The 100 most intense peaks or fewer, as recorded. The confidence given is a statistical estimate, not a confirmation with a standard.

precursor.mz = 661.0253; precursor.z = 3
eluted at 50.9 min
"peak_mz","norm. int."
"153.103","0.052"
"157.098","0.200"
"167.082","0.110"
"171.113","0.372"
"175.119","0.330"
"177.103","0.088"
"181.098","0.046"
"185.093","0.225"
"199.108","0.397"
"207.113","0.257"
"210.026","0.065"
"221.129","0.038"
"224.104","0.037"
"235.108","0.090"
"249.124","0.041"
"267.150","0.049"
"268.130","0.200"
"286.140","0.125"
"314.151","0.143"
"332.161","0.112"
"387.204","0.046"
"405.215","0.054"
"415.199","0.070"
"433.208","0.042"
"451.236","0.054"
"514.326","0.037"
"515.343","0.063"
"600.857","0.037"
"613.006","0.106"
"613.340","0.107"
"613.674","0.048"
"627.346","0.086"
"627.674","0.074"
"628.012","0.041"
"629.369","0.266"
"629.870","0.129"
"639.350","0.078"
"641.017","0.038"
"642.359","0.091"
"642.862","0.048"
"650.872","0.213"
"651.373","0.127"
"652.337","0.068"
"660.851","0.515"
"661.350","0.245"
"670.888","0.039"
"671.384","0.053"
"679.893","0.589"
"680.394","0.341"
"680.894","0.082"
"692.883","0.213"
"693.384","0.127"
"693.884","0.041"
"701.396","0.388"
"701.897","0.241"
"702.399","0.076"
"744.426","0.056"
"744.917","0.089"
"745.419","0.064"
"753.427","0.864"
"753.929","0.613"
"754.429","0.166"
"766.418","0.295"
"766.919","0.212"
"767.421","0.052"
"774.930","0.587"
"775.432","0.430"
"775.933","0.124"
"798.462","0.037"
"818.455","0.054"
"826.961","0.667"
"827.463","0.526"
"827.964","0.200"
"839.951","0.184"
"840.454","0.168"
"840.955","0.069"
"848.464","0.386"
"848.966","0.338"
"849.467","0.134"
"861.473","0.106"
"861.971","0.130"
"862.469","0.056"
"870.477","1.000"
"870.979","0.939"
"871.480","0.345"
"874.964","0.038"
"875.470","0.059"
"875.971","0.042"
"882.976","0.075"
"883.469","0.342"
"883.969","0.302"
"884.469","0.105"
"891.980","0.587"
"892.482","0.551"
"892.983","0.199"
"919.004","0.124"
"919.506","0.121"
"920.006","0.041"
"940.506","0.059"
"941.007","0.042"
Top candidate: unidentified
Precursor neutral mass: 1980.054 Da

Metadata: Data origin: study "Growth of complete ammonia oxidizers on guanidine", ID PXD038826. Taxonomy: Candidatus Nitrospira inopinata. The protease used was trypsin. Acquired on Q Exactive HF with HCD.